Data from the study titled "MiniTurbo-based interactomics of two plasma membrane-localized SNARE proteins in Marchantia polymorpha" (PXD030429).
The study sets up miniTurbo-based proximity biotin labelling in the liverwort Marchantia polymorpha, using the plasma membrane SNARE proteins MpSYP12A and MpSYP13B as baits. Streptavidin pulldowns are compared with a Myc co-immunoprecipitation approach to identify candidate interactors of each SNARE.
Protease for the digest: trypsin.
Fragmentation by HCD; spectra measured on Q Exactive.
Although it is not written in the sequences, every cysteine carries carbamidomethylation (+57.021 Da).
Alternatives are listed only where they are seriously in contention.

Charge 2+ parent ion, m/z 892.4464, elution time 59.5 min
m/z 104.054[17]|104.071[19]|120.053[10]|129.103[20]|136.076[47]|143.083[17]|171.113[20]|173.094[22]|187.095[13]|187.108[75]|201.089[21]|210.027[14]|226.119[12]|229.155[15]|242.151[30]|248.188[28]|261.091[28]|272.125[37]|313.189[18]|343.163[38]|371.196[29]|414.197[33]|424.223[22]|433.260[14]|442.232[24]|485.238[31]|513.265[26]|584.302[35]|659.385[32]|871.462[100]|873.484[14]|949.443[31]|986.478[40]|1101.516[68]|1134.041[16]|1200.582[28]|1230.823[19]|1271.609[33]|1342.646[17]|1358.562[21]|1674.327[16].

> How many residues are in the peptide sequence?
18 amino acid residues.

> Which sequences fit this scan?
VAAEAAAVDDPDLSANVR (prob. 99%)

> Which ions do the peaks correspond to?
y6 659.385; y8 871.462; y9 986.478; y10 1101.516; y11 1200.582; y12 1271.609; y13 1342.646; b2 171.113; b3 242.151; b4 371.196; b5 442.232; b6 513.265; b7 584.302; y9-NH3 2+ 485.238; b5-H2O 424.223; int AA 143.083; int AE-CO 173.094; int AE 201.089; int AAE 272.125; int AAAV 313.189; int AAEA 343.163

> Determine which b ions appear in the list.
b2, b3, b4, b5, b6 and b7.

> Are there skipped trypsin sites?
It has none.